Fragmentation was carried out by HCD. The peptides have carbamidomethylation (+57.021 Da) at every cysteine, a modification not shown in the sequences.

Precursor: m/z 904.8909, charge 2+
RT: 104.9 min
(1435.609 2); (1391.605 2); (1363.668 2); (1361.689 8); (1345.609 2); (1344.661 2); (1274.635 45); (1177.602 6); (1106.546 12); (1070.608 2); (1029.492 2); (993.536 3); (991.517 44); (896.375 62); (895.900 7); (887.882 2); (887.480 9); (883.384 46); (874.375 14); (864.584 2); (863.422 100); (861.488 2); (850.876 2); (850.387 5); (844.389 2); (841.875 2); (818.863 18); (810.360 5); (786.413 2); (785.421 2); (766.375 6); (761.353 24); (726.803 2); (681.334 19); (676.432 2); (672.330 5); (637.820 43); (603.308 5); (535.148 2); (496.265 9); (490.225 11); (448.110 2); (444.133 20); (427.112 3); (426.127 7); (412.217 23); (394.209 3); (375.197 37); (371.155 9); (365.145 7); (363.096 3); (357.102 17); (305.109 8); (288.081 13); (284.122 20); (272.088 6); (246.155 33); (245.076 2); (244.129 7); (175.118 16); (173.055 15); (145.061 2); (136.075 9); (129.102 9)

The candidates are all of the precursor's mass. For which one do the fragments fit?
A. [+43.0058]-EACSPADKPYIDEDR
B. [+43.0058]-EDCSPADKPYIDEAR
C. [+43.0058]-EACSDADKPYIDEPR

Answer: B
Ion matches (b and y): 4 for A, 19 for B and 3 for C.

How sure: 99%
Labelled peaks: 863.422 = y7+; 896.375 = prec-NH3++; 1274.635 = y11+; 991.517 = y8+; 637.820 = y11++; 375.197 = y3+; 246.155 = y2+; 761.353 = y13++; 412.217 = PADK internal; 284.122 = PAD internal; 681.334 = y12++; 818.863 = y14++; 175.118 = y1+; 173.055 = b1+; 288.081 = b2+; 1106.546 = y9+; 490.225 = y4+; 371.155 = SPAD internal; 136.075 = Y immonium; 496.265 = y8++; 244.129 = DK internal; 766.375 = y6+; 603.308 = y5+; 672.330 = y12-H2O++; 810.360 = y14-NH3++; 363.096 = DCS internal; 245.076 = DE internal; 448.110 = b3+; 145.061 = a1+; 535.148 = b4+